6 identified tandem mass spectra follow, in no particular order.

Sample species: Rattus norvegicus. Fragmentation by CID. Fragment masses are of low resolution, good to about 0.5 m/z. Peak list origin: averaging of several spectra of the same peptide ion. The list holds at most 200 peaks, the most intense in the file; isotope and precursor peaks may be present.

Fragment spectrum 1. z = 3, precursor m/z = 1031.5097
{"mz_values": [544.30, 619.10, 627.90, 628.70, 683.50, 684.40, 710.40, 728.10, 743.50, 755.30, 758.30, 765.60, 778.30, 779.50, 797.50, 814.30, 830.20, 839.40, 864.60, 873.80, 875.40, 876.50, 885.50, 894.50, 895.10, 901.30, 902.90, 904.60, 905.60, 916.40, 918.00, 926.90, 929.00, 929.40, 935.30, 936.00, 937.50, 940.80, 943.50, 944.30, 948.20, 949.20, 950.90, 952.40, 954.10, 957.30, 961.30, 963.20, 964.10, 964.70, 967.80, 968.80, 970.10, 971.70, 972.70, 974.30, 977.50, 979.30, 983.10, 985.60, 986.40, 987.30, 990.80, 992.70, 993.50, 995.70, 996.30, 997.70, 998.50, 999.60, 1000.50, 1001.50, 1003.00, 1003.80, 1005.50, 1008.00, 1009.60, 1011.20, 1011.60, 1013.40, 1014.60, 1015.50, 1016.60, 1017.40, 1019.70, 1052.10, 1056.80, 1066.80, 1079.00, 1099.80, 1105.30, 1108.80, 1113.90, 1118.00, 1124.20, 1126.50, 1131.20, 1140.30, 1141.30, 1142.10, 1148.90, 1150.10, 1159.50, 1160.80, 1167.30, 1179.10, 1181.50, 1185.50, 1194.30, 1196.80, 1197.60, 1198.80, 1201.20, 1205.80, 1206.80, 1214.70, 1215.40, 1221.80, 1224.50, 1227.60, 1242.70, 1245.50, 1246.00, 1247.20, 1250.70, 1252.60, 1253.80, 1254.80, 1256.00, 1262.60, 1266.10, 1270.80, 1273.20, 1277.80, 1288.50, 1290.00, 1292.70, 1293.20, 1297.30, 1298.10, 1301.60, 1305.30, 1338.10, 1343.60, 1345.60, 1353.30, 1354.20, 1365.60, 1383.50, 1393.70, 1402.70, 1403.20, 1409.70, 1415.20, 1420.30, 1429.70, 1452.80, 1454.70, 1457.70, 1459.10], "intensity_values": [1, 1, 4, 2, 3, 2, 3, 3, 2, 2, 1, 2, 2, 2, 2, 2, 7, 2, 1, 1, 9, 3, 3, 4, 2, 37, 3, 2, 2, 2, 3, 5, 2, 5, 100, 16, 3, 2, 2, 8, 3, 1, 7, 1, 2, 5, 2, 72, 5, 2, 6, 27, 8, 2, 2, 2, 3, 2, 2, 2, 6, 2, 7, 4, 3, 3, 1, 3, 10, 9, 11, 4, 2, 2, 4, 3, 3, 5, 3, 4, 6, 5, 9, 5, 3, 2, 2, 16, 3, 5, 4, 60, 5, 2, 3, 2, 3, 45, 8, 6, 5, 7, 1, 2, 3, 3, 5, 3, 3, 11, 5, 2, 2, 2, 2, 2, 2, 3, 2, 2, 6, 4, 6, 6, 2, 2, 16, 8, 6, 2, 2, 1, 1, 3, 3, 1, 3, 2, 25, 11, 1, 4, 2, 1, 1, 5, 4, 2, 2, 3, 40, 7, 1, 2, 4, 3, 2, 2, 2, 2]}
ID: TSTPISNIFAC[Carbamidomethyl]IEGFAEPDHYVVIGAQR (confidence 90%)
Theoretical neutral mass: 3091.5073 Da
Organism: Rattus norvegicus
Identified fragments: y(25) 3+ 935.30 | b(18) 2+ or y(26) 3+ 968.80 | y(19) 2+ 1066.80 | y(20) 2+ 1140.30 | y(21) 2+ 1196.80 | y(22) 2+ 1253.80 | y(23) 2+ 1297.30 | y(13) 1454.70

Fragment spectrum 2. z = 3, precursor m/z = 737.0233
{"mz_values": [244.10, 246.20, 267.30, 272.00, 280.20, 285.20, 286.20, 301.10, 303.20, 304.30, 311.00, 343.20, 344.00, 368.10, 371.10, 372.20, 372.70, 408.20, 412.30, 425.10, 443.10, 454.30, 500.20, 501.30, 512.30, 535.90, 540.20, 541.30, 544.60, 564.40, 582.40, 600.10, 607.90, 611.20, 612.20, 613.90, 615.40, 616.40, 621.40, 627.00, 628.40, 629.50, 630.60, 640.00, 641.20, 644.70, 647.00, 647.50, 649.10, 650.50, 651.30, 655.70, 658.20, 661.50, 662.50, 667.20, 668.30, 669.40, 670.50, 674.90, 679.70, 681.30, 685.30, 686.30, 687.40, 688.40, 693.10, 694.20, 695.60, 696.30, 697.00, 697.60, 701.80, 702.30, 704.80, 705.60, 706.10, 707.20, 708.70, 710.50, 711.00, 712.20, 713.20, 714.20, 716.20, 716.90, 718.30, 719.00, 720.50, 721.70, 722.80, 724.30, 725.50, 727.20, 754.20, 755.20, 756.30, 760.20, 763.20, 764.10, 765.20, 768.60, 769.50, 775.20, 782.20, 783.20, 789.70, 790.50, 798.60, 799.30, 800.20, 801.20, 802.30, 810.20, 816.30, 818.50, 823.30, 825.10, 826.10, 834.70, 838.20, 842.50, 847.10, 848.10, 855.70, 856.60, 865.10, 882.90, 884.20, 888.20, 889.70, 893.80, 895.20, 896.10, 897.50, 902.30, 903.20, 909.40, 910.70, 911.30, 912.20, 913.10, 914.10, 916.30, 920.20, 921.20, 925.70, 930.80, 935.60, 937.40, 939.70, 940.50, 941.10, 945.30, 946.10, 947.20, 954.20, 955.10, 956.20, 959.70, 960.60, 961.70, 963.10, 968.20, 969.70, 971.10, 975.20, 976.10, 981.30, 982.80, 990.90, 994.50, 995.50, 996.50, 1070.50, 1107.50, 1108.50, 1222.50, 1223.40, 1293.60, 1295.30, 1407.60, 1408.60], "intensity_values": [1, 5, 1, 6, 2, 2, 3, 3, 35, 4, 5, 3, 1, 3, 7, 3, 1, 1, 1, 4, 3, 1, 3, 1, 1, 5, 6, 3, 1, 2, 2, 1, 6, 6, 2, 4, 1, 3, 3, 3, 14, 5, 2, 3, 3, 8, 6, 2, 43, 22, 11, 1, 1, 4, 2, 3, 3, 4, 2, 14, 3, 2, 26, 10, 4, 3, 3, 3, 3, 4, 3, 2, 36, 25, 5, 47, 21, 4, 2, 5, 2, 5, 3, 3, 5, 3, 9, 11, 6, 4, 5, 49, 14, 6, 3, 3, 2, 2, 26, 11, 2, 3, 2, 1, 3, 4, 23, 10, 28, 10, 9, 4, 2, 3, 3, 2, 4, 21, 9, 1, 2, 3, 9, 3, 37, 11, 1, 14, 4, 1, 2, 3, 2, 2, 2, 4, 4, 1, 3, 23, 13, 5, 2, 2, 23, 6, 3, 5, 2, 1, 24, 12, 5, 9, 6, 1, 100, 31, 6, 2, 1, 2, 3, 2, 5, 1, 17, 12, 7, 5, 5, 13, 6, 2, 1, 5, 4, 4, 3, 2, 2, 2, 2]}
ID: Q[Gln->pyro-Glu]C[Carbamidomethyl]VENADLPEGEKKPIDQR (confidence 99%)
Theoretical neutral mass: 2208.0481 Da
Organism: Rattus norvegicus
Identified fragments: b(2) 272.00 | y(2) 303.20 | b(3) 371.10 | b(4) 500.20 | b(4) 13C 501.30 | y(5) 628.40 | y(5) 13C 629.50 | y(11) 2+ 649.10 | b(6) 685.30 | b(6) 13C 686.30 | y(12) 2+ 705.60 | b(13)-H2O 2+ 718.30 | y(13) 2+ 763.20 | y(14) 2+ 798.60 | y(15) 2+ 855.70 | y(16) 2+ 920.20 | b(17) 2+ 954.20

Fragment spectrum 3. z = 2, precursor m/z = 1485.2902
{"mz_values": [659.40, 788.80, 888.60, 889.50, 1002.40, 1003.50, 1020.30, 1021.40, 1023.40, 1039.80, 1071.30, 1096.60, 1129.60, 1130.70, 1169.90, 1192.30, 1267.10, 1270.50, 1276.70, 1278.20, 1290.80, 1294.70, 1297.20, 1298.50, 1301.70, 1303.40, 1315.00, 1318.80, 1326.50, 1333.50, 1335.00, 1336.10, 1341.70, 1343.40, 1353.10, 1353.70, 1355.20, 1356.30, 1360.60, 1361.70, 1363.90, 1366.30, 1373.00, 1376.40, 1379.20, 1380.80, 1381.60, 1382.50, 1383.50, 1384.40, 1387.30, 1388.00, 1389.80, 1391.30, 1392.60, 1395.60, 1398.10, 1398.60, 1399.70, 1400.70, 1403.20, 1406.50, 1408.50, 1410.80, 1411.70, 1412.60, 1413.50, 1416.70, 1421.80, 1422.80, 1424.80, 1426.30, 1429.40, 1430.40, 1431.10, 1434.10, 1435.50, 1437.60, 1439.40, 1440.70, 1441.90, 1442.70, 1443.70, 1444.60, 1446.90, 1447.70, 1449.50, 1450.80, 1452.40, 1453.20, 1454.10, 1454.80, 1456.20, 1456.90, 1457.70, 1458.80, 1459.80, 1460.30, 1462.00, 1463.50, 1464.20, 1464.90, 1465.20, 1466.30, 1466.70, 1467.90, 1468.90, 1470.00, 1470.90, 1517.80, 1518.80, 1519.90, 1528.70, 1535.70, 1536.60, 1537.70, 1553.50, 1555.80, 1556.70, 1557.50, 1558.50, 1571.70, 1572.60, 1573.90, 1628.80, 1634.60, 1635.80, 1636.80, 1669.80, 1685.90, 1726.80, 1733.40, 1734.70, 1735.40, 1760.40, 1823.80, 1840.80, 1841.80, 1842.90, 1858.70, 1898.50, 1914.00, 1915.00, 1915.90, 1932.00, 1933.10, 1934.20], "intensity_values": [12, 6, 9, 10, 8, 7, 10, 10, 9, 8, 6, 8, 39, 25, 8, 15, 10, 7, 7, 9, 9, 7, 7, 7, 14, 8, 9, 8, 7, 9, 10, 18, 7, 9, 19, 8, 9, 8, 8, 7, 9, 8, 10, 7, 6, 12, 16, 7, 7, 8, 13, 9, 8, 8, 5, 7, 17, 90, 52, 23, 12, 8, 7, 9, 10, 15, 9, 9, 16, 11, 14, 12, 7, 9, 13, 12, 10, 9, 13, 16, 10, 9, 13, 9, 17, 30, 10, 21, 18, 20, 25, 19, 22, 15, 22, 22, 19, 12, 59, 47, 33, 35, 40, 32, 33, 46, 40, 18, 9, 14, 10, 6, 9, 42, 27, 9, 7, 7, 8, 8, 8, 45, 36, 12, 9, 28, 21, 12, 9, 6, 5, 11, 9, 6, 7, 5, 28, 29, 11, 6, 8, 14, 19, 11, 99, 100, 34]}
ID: TSVQFQSFLPTVVHPGDLQTQLAVQTK (confidence 90%)
Theoretical neutral mass: 2968.5658 Da
Identified fragments: y(6) 659.40 | b(9)-NH3 1021.40 | y(20) 2+ 1096.60 | y(10) 1129.60 | y(10) 13C 1130.70 | y(12) 1301.70 | y(24) 2+ 1341.70 | y(13)-NH3 1381.60 | y(13)-NH3 13C 1382.50 | y(25) 2+ 1391.30 | y(13) 1398.60 | y(13) 13C 1399.70 | b(13)-H2O 1416.70 | y(14) 1535.70 | y(14) 13C 1536.60 | b(14) 1571.70 | b(14) 13C 1572.60 | b(17)-NH3 1823.80 | b(17) 1840.80 | b(17) 13C 1841.80 | y(18) 1932.00 | y(18) 13C 1933.10

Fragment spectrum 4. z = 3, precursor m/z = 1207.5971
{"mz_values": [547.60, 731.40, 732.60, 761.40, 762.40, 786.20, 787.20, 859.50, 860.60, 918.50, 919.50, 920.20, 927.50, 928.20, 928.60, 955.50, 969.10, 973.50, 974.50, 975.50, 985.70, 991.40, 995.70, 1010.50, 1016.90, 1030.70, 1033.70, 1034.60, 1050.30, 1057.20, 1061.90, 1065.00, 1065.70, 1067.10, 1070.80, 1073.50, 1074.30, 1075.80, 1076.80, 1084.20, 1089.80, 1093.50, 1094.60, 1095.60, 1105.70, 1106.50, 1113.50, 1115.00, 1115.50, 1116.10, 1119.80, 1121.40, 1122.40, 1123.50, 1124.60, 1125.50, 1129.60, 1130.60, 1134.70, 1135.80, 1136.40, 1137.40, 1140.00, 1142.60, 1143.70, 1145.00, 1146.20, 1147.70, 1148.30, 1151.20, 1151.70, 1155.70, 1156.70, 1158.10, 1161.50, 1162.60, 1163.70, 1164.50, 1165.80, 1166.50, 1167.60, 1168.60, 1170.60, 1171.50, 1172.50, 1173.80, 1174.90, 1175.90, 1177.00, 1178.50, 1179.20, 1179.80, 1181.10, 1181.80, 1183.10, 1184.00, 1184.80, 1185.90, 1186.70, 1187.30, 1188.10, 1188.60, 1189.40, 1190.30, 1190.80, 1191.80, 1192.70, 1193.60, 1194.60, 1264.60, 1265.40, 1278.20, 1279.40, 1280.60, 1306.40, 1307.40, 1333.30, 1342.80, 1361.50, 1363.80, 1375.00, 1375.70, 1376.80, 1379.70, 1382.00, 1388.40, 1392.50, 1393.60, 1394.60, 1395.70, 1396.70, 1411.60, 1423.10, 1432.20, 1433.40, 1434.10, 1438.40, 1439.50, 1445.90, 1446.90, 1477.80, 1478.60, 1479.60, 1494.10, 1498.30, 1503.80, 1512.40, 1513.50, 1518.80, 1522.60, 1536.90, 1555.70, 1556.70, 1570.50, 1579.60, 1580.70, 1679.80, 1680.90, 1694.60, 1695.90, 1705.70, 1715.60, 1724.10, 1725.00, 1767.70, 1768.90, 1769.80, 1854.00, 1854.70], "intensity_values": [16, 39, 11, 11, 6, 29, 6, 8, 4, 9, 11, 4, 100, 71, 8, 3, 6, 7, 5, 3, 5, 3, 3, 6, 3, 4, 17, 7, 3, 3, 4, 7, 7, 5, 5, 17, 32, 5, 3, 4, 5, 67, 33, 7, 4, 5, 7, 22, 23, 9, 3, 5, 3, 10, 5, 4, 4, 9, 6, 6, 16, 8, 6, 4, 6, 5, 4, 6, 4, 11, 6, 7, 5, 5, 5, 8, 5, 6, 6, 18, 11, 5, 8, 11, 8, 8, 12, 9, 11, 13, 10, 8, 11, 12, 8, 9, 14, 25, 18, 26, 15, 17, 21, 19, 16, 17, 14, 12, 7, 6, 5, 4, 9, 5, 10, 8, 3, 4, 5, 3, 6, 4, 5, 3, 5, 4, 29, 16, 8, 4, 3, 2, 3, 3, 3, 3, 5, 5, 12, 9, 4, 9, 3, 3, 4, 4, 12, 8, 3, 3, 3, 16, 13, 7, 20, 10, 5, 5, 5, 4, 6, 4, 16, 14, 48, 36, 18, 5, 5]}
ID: VAIAQDFGAHGVLIYPDPADFSQDPHKPGLSSDR (confidence 90%)
Theoretical neutral mass: 3619.7696 Da
Organism: Rattus norvegicus
Identified fragments: y(7) 731.40 | y(7) 13C 732.60 | y(8) 859.50 | y(8) 13C 860.60 | y(17) 2+ 927.50 | b(10) 1010.50 | y(19) 2+ 1033.70 | y(10) 1093.50 | y(10) 13C 1094.60 | y(20) 2+ 1115.50 | b(12) 1166.50 | b(12) 13C 1167.60 | y(21) 2+ 1171.50 | b(13) 1279.40 | b(13) 13C 1280.60 | y(24) 2+ 1306.40 | b(14) 1392.50 | b(14) 13C 1393.60 | b(27) 2+ 1445.90 | y(28) 2+ 1512.40 | b(15) 1555.70 | b(15) 13C 1556.70 | b(30) 2+ 1579.60 | b(33) 2+ 1724.10 | b(17) 1767.70

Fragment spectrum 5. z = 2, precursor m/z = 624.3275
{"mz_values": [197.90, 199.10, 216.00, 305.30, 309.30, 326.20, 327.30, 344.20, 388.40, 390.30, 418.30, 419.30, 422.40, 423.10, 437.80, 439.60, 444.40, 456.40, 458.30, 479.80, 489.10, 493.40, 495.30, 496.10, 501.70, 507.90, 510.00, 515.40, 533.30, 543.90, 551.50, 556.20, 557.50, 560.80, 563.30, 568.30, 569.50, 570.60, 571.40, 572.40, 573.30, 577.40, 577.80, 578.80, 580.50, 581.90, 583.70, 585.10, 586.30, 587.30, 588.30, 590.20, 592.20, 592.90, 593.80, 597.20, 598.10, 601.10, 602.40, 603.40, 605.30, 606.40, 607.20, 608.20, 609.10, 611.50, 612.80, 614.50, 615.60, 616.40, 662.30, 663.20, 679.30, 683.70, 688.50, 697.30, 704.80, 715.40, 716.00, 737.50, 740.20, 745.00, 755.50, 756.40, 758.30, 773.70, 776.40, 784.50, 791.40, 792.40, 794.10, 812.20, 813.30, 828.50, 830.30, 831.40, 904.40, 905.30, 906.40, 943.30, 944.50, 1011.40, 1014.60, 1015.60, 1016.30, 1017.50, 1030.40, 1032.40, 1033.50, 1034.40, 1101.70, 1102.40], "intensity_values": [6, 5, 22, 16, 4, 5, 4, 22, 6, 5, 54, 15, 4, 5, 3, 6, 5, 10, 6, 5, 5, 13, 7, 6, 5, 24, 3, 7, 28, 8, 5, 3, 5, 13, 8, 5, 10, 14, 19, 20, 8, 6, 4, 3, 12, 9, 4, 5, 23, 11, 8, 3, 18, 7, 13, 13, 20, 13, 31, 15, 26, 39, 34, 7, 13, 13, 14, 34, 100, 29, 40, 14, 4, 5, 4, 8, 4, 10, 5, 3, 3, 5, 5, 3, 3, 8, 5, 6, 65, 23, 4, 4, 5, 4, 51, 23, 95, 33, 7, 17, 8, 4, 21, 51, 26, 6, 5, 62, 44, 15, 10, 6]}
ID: SKQLEEDISAK (confidence 99%)
Theoretical neutral mass: 1246.6405 Da
Identified fragments: b(2) 216.00 | y(3) 305.30 | b(3)-H2O 326.20 | b(3) 344.20 | y(4) 418.30 | y(4) 13C 419.30 | y(5) 533.30 | b(5)-H2O 568.30 | b(5) 586.30 | b(5) 13C 587.30 | p-H2O 2+ 615.60 | y(6) 662.30 | y(6) 13C 663.20 | b(6)-H2O 697.30 | b(6) 715.40 | y(7) 791.40 | y(7) 13C 792.40 | b(7)-NH3 813.30 | b(7) 830.30 | b(7) 13C 831.40 | y(8) 904.40 | y(8) 13C 905.30 | b(8) 943.30 | b(9) 1030.40 | y(9) 1032.40 | y(9) 13C 1033.50

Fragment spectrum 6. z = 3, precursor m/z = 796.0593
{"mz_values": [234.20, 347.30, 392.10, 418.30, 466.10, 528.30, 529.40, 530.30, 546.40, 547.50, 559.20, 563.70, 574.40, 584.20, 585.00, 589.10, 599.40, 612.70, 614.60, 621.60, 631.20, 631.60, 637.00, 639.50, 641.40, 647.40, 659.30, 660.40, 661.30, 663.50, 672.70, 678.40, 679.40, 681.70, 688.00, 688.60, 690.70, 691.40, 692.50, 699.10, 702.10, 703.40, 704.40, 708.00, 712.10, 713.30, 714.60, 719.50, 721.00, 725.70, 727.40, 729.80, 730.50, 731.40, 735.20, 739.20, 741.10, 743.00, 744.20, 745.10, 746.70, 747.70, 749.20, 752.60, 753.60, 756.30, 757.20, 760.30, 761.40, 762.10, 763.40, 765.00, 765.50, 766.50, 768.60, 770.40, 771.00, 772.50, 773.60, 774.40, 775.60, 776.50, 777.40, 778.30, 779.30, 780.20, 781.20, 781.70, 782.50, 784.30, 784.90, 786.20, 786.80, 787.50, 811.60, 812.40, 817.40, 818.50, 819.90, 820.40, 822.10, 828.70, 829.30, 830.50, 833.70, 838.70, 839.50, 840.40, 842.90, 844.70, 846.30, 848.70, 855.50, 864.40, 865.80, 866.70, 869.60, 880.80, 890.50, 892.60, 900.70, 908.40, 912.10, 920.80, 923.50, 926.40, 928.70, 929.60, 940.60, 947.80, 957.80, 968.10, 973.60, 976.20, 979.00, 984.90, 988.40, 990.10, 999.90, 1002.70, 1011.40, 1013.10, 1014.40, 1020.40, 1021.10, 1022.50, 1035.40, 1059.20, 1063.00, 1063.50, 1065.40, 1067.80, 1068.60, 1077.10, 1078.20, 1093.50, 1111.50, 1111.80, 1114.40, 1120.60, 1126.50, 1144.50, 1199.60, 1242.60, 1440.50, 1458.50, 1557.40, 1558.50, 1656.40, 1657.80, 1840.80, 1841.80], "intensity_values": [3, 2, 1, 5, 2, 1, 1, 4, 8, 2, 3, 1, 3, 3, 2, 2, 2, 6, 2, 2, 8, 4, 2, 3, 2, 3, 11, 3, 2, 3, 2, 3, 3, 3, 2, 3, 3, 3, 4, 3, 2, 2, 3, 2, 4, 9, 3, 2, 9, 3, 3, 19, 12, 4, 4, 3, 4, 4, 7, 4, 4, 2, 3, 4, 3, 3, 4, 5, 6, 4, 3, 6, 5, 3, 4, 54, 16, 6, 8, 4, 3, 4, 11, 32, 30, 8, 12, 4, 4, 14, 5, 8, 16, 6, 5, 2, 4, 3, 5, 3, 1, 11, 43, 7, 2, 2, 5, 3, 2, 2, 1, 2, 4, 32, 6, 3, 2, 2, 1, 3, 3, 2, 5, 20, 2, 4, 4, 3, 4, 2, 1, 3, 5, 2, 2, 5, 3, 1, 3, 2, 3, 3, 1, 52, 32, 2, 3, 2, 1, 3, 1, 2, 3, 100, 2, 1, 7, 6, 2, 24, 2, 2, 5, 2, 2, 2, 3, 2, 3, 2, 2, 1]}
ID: Q[Gln->pyro-Glu]QNSHGGFSSTQDTVVALQALSK (confidence 99%)
Theoretical neutral mass: 2385.1561 Da
Organism: Rattus norvegicus
Identified fragments: y(2) 234.20 | y(3) 347.30 | y(4) 418.30 | y(5) 546.40 | y(5) 13C 547.50 | y(6) 659.30 | y(6) 13C 660.40 | y(7)-NH3 713.30 | b(14)-H2O 2+ 721.00 | b(14) 2+ 729.80 | y(7) 730.50 | y(7) 13C 731.40 | b(15)-H2O 2+ 770.40 | b(16) 2+ 828.70 | b(17) 2+ 864.40 | b(18) 2+ 920.80 | b(9) 926.40 | y(9) 928.70 | b(20) 2+ 1020.40 | b(21) 2+ 1077.10 | b(11) 1114.40 | b(22) 2+ 1120.60 | b(18) 1840.80 | b(18) 13C 1841.80